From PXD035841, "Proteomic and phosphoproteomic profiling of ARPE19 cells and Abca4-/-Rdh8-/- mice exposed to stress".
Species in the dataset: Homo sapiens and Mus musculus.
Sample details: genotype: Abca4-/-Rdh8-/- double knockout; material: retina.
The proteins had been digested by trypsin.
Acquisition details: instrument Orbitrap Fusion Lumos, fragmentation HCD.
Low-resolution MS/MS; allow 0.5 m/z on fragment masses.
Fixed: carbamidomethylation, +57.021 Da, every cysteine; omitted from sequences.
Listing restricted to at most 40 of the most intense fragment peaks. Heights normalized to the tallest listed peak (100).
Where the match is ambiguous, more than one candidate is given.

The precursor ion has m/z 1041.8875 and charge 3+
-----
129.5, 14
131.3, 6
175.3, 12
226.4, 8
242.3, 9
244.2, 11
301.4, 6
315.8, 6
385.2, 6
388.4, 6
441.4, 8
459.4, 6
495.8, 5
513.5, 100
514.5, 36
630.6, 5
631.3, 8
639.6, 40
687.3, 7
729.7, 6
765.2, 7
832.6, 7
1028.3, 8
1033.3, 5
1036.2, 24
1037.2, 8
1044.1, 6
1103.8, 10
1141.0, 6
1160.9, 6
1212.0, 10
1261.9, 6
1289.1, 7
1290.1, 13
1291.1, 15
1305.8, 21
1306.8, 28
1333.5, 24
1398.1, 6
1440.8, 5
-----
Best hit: KDGSASGTTLLEALDCILPPTRPTDKPLR isolated at M+1 (confidence 30%) / other (confidence 70%)
Measured neutral mass: 3122.641 Da (M+1 peak)
Peak assignments: [(513.5, "y4+"), (639.6, "y11++"), (514.5, "y4+ iso1"), (1305.8, "b25++"), (175.3, "y1+"), (244.2, "b2+"), (226.4, "b2-H2O+"), (441.4, "b5-H2O+"), (1289.1, "y23++"), (301.4, "b3+"), (459.4, "b5+"), (729.7, "y6+"), (385.2, "y3+"), (388.4, "b4+")]